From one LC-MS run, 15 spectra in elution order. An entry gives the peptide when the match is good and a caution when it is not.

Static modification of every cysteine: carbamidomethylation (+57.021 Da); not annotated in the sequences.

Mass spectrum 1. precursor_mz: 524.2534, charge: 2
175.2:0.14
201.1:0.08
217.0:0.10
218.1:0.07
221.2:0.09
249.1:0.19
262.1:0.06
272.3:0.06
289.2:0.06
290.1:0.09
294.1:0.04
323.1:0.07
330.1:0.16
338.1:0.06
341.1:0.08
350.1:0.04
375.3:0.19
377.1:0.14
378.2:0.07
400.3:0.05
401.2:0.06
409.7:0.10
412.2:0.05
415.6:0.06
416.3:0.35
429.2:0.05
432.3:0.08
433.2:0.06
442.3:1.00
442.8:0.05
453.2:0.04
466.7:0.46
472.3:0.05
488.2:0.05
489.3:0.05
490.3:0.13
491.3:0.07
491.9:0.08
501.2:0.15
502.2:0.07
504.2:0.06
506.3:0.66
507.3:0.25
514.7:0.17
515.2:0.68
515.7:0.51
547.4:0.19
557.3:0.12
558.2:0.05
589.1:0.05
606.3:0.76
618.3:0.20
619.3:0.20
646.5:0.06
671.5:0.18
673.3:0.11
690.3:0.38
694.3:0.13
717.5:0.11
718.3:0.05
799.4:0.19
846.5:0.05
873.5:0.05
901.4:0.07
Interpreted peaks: 175.2 is y(1) +R | 262.1 is y(2) +S | 375.3 is y(3) +L | 490.3 is y(4) +D | 619.3 is y(5) +E | 690.3 is y(6) +A | 409.7 is y(7)++ +K | 466.7 is y(8)++ +N | 429.2 is b(4) | 673.3 is b(6) +ED | 873.5 is b(8) +LS | 472.3 is y(4)-H2O | 341.1 is b(3)-NH3 | 412.2 is b(4)-NH3 | 330.1 is a(3) | 515.2 is p-H2O++
Leading candidate: DNKAEDLSR (90%)

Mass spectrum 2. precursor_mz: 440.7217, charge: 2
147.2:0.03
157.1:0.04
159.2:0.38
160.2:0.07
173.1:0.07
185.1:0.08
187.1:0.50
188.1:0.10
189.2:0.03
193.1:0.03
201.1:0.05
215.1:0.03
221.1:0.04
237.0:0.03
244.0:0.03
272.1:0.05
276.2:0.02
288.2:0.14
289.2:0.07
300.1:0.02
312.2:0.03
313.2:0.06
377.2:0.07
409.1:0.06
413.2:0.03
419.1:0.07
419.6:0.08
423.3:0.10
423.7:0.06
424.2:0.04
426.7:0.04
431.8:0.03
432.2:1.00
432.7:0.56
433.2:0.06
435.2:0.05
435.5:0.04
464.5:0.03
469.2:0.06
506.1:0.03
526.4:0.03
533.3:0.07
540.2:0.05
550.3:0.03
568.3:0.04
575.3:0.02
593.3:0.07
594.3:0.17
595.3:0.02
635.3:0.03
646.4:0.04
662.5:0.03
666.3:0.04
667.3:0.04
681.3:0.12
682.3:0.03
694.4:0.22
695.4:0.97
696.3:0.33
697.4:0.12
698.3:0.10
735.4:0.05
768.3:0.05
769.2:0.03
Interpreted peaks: 147.2 is y(1) +K | 244.0 is y(2) +P | 432.2 is y(4) +TS | 694.4 is y(6) +VY | 187.1 is b(2) +DA | 550.3 is b(5) +VYT | 313.2 is y(3)-H2O | 159.2 is a(2) | 432.7 is p-NH3++
Leading candidate: DAVYTSPK (65%) / other (35%)

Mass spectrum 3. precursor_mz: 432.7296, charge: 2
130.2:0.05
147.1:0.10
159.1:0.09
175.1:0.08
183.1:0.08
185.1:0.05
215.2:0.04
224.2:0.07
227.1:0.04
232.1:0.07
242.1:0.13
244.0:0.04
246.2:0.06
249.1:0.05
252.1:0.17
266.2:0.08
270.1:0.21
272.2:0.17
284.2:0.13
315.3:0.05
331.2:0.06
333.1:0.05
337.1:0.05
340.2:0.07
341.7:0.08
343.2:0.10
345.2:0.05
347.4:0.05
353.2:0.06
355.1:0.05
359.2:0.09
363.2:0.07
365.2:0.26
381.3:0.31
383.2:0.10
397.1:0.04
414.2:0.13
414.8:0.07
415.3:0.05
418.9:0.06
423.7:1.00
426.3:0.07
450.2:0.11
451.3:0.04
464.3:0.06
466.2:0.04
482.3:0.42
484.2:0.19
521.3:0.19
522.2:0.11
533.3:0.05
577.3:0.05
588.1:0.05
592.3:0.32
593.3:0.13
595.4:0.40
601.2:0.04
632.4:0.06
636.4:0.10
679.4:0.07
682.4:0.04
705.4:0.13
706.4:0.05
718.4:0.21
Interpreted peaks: 175.1 is y(1) +R | 272.2 is y(2) +P | 343.2 is y(3) +A | 159.1 is b(2) +SA | 246.2 is b(3) +S | 359.2 is b(4) +L | 593.3 is b(6) +YA | 331.2 is a(4) | 423.7 is p-H2O++
Leading candidate: SASLYAPR (75%) / other (25%)

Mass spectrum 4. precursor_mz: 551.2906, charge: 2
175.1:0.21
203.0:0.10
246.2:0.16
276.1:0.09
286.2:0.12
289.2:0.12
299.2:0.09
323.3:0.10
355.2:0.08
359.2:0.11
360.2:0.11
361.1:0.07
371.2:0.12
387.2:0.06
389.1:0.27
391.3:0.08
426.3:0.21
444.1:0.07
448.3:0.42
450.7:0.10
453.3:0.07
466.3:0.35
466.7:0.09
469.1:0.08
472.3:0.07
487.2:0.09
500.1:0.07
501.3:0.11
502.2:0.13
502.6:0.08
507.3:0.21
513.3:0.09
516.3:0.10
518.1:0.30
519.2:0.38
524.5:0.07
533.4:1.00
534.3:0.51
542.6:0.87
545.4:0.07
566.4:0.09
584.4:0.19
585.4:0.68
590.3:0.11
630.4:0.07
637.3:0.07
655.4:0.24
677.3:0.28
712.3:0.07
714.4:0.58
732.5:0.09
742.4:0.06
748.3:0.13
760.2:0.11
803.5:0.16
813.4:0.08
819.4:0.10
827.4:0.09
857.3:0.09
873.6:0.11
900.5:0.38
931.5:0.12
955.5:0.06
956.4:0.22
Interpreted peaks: no assignments
Leading candidate: no confident match

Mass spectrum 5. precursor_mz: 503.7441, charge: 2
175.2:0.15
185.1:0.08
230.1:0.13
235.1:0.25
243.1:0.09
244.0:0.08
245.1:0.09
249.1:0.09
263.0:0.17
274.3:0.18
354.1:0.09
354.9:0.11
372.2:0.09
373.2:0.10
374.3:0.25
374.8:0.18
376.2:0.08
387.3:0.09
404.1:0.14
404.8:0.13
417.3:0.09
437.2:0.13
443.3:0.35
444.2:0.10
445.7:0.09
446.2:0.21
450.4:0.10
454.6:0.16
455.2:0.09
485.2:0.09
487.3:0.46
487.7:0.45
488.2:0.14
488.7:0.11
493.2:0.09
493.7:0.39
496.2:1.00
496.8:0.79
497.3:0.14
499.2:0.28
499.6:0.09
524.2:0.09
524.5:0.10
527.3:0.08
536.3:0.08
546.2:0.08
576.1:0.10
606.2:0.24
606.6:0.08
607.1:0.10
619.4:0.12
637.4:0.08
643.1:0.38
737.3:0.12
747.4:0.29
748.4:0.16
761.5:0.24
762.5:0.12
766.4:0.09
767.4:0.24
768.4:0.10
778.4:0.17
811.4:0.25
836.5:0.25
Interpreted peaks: no assignments
Leading candidate: unidentified

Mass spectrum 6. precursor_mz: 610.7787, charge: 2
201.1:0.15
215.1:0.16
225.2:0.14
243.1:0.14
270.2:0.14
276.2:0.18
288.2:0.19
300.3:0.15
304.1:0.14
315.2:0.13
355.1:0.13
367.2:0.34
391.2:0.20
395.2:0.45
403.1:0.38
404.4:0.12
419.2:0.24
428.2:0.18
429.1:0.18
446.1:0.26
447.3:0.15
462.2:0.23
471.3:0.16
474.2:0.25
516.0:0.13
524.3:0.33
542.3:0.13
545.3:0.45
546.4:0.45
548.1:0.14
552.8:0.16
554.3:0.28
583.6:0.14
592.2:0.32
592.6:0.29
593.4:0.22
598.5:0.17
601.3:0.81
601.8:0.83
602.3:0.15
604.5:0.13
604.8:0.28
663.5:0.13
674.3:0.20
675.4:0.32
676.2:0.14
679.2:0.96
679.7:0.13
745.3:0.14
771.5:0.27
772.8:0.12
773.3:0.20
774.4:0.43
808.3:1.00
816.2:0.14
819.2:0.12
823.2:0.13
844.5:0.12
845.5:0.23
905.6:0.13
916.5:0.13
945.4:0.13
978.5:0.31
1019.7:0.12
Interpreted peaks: 404.4 is y(3) +DNR | 675.4 is y(6) +DGV | 774.4 is y(7) +V | 845.5 is y(8) +A | 554.3 is y(10)++ +DM[Oxidation] | 429.1 is b(4)-H2O | 201.1 is a(2) | 419.2 is a(4) | 601.8 is p-H2O++ | 676.2 is y(6) 13C
Leading candidate: LDM[Oxidation]AVDGVDNR (35%) / other (65%)

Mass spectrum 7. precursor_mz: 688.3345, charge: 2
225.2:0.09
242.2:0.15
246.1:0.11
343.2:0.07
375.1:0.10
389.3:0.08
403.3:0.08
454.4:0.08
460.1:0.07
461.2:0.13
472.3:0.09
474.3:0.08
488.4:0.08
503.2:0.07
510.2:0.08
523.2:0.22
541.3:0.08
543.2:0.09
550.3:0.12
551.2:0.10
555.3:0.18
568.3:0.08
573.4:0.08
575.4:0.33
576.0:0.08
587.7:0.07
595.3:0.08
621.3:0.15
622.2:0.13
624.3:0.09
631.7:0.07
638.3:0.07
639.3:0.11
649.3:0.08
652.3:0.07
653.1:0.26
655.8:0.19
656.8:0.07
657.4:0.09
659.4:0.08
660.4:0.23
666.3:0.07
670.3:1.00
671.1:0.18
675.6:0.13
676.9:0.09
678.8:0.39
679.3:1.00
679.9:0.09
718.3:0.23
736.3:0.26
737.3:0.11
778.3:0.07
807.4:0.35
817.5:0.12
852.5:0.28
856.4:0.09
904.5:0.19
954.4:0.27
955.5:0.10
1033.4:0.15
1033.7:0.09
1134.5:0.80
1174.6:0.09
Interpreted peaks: 246.1 is y(2) +AR | 488.4 is y(4) +EI | 718.3 is y(6) +DD | 817.5 is y(7) +V | 904.5 is y(8) +S | 1033.4 is y(9) +E | 1134.5 is y(10) +T | 631.7 is y(11)++ +Q | 242.2 is b(2) +IQ | 343.2 is b(3) +T | 472.3 is b(4) +E | 225.2 is b(2)-NH3 | 454.4 is b(4)-H2O | 541.3 is b(5)-H2O | 679.3 is p-H2O++
Leading candidate: IQTESVDDEIAR (99%)

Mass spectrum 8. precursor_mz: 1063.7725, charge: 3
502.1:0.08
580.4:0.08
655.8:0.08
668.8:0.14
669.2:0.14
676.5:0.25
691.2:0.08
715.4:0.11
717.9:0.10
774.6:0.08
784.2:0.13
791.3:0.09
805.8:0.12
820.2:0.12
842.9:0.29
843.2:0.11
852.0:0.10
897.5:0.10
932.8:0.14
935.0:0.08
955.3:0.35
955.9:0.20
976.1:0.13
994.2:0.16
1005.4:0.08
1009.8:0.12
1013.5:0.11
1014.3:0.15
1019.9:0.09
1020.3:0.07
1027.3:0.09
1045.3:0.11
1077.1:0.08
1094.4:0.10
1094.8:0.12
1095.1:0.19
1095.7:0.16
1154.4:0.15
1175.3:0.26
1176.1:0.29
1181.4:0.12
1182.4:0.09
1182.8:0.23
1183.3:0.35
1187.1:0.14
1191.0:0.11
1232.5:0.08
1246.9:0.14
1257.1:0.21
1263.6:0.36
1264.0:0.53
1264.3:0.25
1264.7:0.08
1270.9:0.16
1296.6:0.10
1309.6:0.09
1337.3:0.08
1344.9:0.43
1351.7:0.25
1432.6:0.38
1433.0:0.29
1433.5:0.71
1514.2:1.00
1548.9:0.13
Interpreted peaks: no assignments
Leading candidate: no peptide assigned

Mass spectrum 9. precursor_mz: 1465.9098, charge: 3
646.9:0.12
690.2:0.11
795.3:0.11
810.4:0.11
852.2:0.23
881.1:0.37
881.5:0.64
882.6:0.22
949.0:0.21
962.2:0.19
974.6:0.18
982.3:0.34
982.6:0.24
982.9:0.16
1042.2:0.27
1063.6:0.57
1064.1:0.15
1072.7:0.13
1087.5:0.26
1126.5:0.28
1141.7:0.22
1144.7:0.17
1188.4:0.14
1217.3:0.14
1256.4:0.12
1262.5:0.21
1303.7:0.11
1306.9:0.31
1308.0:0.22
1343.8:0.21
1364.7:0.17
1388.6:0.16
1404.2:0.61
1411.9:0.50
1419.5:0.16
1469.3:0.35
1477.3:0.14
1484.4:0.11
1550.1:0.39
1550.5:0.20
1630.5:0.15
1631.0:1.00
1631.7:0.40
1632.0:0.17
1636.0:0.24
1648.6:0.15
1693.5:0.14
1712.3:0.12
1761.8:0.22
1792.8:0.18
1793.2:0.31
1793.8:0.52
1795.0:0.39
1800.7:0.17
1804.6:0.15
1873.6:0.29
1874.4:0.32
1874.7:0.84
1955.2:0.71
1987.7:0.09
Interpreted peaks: no assignments
Leading candidate: unassigned

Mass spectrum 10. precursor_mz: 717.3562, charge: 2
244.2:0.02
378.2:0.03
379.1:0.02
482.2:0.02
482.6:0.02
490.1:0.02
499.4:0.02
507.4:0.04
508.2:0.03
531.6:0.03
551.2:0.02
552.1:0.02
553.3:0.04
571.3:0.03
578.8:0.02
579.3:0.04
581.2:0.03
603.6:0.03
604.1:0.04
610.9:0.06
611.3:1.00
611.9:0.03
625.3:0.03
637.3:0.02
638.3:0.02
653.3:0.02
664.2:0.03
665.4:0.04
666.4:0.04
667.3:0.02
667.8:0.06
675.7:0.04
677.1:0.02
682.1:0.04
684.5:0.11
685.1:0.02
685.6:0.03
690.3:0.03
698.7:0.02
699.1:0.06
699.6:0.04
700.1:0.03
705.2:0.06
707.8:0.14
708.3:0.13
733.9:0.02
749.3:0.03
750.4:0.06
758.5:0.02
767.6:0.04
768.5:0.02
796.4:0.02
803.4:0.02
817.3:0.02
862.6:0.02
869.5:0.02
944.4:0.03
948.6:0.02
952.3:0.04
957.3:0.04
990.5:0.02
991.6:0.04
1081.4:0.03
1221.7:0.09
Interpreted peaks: 638.3 is y(6) | 767.6 is y(7) +E | 1221.7 is y(11) | 611.3 is y(11)++ | 796.4 is b(7) | 750.4 is y(7)-NH3 | 708.3 is p-H2O++
Leading candidate: VIPGWNEGVSTM[Oxidation]K (80%) / other (20%)

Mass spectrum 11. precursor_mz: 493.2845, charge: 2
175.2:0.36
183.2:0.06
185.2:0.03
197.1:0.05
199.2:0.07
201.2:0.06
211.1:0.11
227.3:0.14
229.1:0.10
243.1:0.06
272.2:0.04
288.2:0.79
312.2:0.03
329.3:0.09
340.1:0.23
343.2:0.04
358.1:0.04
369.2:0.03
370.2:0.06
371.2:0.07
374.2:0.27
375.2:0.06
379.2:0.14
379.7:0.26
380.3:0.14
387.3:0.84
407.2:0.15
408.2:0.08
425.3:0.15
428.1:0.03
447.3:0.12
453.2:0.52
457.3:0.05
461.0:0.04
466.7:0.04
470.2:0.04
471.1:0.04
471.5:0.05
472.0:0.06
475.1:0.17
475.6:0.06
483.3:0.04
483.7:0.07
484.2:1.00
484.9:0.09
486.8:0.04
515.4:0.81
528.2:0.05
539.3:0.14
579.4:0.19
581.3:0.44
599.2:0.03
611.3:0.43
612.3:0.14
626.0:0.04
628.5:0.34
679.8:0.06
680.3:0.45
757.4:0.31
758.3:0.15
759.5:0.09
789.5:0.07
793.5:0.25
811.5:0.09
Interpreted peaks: 175.2 is y(1) +R | 288.2 is y(2) +L | 387.3 is y(3) +V | 515.4 is y(4) +Q | 628.5 is y(5) +L | 757.4 is y(6) +E | 379.7 is y(6)++ | 229.1 is b(2) +EV | 358.1 is b(3) +E | 811.5 is b(7) | 369.2 is y(3)-H2O | 211.1 is b(2)-H2O | 340.1 is b(3)-H2O | 453.2 is b(4)-H2O | 581.3 is b(5)-H2O | 793.5 is b(7)-H2O | 201.2 is a(2) | 484.2 is p-H2O++ | 758.3 is y(6) 13C
Leading candidate: EVELQVLR (90%)

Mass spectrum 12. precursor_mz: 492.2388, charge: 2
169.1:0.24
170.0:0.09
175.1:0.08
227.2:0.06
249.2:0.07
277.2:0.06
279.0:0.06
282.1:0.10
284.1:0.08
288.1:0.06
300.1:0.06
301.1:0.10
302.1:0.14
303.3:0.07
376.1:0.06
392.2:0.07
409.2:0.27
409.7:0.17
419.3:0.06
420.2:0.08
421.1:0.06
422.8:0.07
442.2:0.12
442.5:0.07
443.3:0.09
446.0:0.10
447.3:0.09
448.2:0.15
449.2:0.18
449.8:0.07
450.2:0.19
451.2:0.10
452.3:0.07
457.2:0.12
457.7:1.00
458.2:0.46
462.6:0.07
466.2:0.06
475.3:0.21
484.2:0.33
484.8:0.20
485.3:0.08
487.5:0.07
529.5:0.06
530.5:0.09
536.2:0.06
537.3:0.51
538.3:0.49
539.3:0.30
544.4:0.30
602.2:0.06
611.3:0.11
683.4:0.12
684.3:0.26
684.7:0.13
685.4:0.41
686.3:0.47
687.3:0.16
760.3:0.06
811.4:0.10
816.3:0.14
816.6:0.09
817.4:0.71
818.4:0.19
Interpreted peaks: no assignments
Leading candidate: no confident match

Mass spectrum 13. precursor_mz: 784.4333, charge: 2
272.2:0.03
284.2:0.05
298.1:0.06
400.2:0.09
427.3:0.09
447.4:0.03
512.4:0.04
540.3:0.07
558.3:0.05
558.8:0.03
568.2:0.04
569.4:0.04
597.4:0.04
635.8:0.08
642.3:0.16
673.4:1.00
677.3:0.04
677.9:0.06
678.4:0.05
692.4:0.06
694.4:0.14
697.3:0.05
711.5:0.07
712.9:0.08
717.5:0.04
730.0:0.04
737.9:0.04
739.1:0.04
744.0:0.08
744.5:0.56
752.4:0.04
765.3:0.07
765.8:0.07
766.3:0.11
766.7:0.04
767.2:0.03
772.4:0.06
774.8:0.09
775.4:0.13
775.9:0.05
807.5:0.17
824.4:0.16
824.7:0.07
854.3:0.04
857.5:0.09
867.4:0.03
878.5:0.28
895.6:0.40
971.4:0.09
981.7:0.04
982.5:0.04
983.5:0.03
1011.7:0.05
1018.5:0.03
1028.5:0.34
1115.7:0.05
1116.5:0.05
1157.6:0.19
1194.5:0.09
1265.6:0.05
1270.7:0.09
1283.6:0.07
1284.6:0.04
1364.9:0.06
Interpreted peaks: 744.5 is y(7) | 857.5 is y(8) +L | 272.2 is b(3) +EAA | 824.4 is b(7) | 982.5 is b(9) +SA | 1265.6 is b(12) +AIV | 569.4 is y(5)-NH3 | 694.4 is b(6)-NH3 | 807.5 is b(7)-NH3 | 775.4 is p-H2O++
Leading candidate: EAAPRWLSAAIVQR (60%) / other (40%)

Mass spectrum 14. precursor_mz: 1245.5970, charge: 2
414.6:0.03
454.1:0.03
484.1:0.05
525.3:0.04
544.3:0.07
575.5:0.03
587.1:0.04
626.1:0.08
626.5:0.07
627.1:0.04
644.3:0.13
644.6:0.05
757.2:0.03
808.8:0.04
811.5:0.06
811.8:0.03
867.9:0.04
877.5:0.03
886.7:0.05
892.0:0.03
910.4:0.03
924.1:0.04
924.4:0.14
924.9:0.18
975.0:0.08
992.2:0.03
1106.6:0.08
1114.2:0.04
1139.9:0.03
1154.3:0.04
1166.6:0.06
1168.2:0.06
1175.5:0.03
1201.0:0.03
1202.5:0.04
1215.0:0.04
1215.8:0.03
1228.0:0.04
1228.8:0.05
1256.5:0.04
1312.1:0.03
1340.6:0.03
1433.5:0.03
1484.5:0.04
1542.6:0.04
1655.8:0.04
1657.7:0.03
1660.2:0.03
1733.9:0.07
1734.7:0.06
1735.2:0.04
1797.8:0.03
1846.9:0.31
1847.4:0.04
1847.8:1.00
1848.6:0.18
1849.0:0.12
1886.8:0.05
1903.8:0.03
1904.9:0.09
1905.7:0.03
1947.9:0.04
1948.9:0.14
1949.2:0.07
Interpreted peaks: no assignments
Leading candidate: unknown

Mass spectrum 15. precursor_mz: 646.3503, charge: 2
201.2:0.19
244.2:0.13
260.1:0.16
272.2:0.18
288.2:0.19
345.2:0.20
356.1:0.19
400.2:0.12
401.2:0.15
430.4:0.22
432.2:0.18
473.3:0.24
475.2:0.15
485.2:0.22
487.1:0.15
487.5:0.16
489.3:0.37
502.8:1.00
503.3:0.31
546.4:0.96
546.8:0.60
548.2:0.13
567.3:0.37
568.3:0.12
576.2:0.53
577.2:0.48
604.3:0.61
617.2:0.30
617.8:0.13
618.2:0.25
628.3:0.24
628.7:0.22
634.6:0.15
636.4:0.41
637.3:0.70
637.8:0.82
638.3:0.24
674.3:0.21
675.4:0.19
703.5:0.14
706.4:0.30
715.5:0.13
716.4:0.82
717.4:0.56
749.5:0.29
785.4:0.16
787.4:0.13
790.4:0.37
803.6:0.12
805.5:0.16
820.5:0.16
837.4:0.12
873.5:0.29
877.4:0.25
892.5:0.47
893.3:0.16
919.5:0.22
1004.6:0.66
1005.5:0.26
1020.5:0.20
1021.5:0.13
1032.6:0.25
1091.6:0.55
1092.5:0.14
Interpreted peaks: 432.2 is y(4) | 489.3 is y(5) +G | 636.4 is y(6) +F | 749.5 is y(7) +L | 820.5 is y(8) +A | 1004.6 is y(10) +PS | 502.8 is y(10)++ | 1091.6 is y(11) +S | 546.4 is y(11)++ | 201.2 is b(2) +SI | 288.2 is b(3) +S | 803.6 is b(8) | 244.2 is y(2)-H2O | 785.4 is b(8)-H2O | 637.8 is p-H2O++ | 1005.5 is y(10) 13C | 1092.5 is y(11) 13C
Leading candidate: SISPSALFGGLSR (99%)

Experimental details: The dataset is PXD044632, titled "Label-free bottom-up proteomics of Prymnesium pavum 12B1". The sample comes from Prymnesium parvum. Sample conditions: strain: 12B1; material: lyophilized cell pellet; extract: tryptic peptides (urea/SDS lysate). Protease: trypsin. These are CID spectra acquired on Orbitrap Fusion. Expect fragment mass errors of up to 0.5 m/z.